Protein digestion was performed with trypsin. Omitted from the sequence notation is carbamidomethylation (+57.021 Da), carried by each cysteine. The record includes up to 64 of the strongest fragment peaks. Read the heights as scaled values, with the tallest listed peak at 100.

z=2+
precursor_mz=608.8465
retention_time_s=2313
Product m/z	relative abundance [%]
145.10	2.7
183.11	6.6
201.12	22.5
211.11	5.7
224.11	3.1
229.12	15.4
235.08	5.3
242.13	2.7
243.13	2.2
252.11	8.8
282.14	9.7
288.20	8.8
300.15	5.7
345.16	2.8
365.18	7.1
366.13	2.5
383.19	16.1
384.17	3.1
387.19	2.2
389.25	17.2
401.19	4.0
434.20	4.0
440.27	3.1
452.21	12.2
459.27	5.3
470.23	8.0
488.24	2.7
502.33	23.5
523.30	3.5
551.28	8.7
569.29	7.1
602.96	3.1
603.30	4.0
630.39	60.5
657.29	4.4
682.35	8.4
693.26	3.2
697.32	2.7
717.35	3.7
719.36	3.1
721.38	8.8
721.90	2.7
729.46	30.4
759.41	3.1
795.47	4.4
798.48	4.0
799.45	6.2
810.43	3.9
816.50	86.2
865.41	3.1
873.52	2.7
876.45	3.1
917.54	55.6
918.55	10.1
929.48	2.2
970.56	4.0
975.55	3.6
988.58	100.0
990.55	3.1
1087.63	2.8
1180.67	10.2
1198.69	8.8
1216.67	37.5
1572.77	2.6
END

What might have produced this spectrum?
- EVATSVQLTLR: 0.99

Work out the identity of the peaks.
y_2 288.20; y_3 389.25; y_4 502.33; y_5 630.39; y_6 729.46; y_7 816.50; y_8 917.54; y_8++ 459.27; y_9 988.58; y_10 1087.63; b_2 229.12; b_3 300.15; b_4 401.19; b_5 488.24; b_9 929.48; y_7-H2O 798.48; y_7-NH3 799.45; y_9-H2O 970.56; b_2-H2O 211.11; b_3-H2O 282.14; b_4-H2O 383.19; b_5-H2O 470.23; b_6-H2O 569.29; b_8-H2O 810.43; a_2 201.12

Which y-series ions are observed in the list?
y2, y3, y4, y5, y6, y7, y8, y9 and y10.

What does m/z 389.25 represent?
The peak at m/z 389.25 is the ion y_3, which here means the last 3 residues (TLR), charge 1+.